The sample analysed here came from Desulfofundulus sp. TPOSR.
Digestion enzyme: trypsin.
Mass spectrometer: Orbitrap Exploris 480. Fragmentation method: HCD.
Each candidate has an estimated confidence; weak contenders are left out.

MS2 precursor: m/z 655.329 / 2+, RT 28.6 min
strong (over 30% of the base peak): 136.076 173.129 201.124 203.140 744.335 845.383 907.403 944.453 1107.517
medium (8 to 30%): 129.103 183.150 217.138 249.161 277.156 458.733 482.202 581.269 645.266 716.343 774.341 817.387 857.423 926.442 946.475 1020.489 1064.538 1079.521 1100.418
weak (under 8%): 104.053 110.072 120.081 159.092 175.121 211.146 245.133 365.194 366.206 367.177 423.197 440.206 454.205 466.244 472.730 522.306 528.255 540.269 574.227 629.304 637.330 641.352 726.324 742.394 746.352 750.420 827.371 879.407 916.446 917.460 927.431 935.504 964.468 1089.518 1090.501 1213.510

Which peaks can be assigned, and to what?
H immonium = 110.07, Y immonium = 136.08, a2+ = 173.13, b2+ = 201.12, y2+ = 203.14, int. LY-CO = 249.16, int. LY = 277.16, int. GHAV = 365.19, y3+ = 366.21, int. TGHA = 367.18, b8++ = 423.20, b9++ = 472.73, a7+ = 746.35, b7+ = 774.34, a8+ = 817.39, b8-H2O+ = 827.37, b8+ = 845.38, b9-H2O+ = 926.44, b9+ = 944.45, y9+ = 946.48, a10+ = 1079.52, b10+ = 1107.52

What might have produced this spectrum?
SLYDTGHAVYLA
Match confidence: 99%

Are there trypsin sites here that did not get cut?
None.

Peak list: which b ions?
b2, b7, b8, b9 and b10.

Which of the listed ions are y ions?
y2, y3 and y9.

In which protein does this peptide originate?
4Fe-4S dicluster domain-containing protein (GFC01_12470, A0A6N7IU18, Desulfofundulus thermobenzoicus), residues 123 to 134 (other genes whose proteins hold it: 2).